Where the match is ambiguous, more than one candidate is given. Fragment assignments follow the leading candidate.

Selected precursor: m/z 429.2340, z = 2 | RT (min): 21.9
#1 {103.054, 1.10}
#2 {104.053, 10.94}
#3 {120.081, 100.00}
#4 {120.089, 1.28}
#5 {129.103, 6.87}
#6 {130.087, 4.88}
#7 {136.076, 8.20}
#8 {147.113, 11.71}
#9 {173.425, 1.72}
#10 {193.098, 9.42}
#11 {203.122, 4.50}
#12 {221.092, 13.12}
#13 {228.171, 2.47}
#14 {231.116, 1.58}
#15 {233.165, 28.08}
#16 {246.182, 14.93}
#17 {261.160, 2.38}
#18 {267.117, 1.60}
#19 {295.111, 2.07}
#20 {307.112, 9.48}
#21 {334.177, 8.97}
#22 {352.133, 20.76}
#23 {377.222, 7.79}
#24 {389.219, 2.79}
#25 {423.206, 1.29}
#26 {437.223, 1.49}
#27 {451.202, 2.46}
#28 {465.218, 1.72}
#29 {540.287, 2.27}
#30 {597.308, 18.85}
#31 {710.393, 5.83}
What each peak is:
y1 147.113
y2 246.182
y3 377.222
y4 540.287
y5 597.308
y6 710.393
b2 261.160
y1-H2O 129.103
y1-NH3 130.087
y2-H2O 228.171
a2 233.165
GY-CO internal 193.098
MV-CO internal 203.122
GY internal 221.092
MV internal 231.116
YM-CO internal 267.117
YM internal 295.111
LGY internal 334.177
GYM internal 352.133
GYMV internal 451.202
LGYM internal 465.218
imm. M 104.053
imm. F 120.081
imm. Y 136.076
Best match: FLGYMVK
Est. probability: 0.99
Alternative assignments: none
Modified residues: none
Chemical formula: C42H64N8O9S
Mass error: +2.0 ppm
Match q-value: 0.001
Order taken from the database: none

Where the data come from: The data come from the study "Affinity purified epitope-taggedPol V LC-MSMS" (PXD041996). Source species: Arabidopsis thaliana. Sample conditions: strain: T87 cell line; material: cultured cells; genotype: stably expressing 3xFLAG-10xHis-NRPE1 and GFP; extract: anti-FLAG affinity purified Pol V complex; medium: JPL3 medium. Proteins were cut into peptides with trypsin. Fragmentation: HCD; instrument: Q Exactive.